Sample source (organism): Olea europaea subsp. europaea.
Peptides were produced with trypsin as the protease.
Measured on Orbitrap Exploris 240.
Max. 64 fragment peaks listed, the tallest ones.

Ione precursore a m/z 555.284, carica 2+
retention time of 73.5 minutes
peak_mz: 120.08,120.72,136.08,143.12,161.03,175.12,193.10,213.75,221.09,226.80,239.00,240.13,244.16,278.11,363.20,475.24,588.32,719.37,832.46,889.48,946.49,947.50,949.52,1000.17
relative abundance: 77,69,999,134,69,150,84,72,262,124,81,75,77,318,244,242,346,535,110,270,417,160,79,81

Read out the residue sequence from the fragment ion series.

With m/z 555.284 and charge 2+, the precursor has a neutral mass of 1108.553 Da.

y series, read from the C-terminus, beginning at water plus a proton (19.018):
y1 175.12: +156.10 = R
y3 475.24: +300.12 = a mass that would fit H + Y, or N + W
y4 588.32: +113.08 = L/I
y5 719.37: +131.05 = M
y6 832.46: +113.09 = L/I
y7 889.48: +57.02 = G
y8 946.49: +57.01 = G
Remainder from the last y ion to MH+: 163.07 = Y

b series, read from the N-terminus, starting from a proton (1.007):
b2 221.09: +220.08 = a mass that would fit G + Y
b3 278.11: +57.02 = G

These steps get as far as YGGLML[300.12]R, leaving the gaps open. Read L as L or I.

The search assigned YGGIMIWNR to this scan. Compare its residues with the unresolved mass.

300.12 Da is WN, whose residues add up to 300.122.
Calculated mass 1108.549 Da; observed 1108.553 Da.

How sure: 99%
Fragment assignments:
y1	175.12
y3	475.24
y4	588.32
y5	719.37
y6	832.46
y7	889.48
y8	946.49
b2	221.09
b3	278.11
a2	193.10
Y immonium	136.08